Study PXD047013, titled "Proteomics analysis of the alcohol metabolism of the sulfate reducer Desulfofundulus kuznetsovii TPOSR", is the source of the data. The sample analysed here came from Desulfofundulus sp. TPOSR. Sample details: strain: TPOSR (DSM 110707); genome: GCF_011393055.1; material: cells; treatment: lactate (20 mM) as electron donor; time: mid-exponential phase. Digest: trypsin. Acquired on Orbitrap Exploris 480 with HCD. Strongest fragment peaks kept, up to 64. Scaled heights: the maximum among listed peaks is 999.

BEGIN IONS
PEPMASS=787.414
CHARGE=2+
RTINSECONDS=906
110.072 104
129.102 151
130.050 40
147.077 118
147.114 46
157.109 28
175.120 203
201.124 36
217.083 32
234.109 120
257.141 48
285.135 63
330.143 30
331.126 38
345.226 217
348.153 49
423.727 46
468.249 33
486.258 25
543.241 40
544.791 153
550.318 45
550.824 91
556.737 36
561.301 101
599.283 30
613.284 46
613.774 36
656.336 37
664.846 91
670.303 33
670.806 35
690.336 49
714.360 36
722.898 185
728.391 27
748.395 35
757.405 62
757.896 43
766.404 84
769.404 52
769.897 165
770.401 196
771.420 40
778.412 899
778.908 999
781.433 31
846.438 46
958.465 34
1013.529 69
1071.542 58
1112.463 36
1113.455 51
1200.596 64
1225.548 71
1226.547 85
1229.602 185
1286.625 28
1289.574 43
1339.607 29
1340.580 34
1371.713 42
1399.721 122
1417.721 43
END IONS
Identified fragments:
157.109: y(1)-18
175.120: y(1)
201.124: a(2)
217.083: internal ES
345.226: y(3)
423.727: y(7)^2
468.249: b(4)-18
486.258: b(4)
544.791: y(9)^2
561.301: y(5)
664.846: y(11)-17^2
722.898: y(12)^2
728.391: b(6)
778.412: p-18^2
778.908: p-17^2
846.438: y(7)
958.465: y(8)-17
1013.529: b(8)
1071.542: y(9)-17
1200.596: y(10)-17
1229.602: b(10)
1286.625: b(11)
1371.713: a(12)
1399.721: b(12)
Top hit: EVKELERESEGLR
Conf.: very strong
Not ruled out: -
Modifications: none
Monoisotopic mass: 1572.8107 Da
Share of listed intensity explained: 61%
Cleavages seen: 7 of 12
From protein: Alanine--tRNA ligase (alaS, A0A1M6ID53)